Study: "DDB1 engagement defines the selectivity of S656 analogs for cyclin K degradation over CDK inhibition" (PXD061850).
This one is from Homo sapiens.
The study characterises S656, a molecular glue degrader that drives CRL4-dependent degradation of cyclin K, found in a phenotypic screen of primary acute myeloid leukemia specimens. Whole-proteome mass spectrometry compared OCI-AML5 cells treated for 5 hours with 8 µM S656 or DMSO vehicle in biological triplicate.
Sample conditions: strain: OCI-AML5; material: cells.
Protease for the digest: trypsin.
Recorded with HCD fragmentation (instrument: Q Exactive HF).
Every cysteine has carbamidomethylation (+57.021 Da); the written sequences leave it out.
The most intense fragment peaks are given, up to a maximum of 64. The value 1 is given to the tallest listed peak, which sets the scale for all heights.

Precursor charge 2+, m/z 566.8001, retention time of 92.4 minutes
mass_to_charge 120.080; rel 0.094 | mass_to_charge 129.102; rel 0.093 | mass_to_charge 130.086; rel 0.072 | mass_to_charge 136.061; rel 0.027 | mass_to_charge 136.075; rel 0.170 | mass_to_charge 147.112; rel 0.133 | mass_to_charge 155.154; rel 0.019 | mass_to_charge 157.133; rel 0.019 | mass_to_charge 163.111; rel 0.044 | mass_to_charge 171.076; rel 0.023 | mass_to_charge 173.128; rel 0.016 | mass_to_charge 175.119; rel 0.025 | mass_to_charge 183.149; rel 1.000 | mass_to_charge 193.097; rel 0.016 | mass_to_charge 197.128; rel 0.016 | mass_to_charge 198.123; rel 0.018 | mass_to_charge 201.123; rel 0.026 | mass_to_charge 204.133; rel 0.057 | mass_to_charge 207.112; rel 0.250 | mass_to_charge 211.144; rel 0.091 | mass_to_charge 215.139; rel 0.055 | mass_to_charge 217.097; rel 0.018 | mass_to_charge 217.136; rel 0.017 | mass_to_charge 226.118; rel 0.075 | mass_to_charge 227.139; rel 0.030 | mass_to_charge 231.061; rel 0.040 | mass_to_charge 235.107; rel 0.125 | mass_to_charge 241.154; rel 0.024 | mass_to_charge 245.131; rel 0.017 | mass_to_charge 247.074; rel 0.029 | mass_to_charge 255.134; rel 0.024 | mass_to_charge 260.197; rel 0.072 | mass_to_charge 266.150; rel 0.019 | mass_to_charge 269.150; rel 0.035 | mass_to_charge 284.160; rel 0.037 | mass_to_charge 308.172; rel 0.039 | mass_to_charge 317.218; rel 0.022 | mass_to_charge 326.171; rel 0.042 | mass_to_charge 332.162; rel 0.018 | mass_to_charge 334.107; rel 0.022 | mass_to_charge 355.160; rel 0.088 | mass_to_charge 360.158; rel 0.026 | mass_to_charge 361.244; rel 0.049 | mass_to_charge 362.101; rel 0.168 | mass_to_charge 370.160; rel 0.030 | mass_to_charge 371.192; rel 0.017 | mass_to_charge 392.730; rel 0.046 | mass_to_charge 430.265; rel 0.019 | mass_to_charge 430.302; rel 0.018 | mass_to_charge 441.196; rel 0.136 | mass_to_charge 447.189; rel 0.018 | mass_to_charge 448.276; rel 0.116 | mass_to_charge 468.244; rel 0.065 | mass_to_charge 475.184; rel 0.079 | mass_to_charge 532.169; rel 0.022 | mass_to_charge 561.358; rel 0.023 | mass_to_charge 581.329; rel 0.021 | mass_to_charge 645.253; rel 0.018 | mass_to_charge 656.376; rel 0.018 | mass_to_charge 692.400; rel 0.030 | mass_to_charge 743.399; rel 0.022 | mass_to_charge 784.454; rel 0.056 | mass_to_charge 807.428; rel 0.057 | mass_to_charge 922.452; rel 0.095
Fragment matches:
mz,ion
147.112,y1 +K
260.197,y2 +L
361.244,y3 +T
448.276,y4 +S
561.358,y5 +I
692.400,y6 +M
807.428,y7 +D
922.452,y8 +D
211.144,b2 +[Delta:H(2)C(2)]-AL
326.171,b3 +D
441.196,b4 +D
129.102,y1-H2O
130.086,y1-NH3
430.265,y4-H2O
183.149,a2
173.128,IS-CO internal
197.128,TL-H2O internal
201.123,IS internal
215.139,TL internal
217.136,MI-CO internal
231.061,DD internal
245.131,MI internal
247.074,DM internal
332.162,MIS internal
360.158,DMI internal
362.101,DDM internal
447.189,DMIS internal
475.184,LDDM internal
Candidate sequences:
- [Delta:H(2)C(2)]-ALDDMISTLK: 90%
Error: +1.0 ppm; Share of listed intensity explained: 61%; Bond coverage: 8 of 9; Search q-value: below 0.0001; Taxon: Homo sapiens; Residues the ladder does not order: A1-L2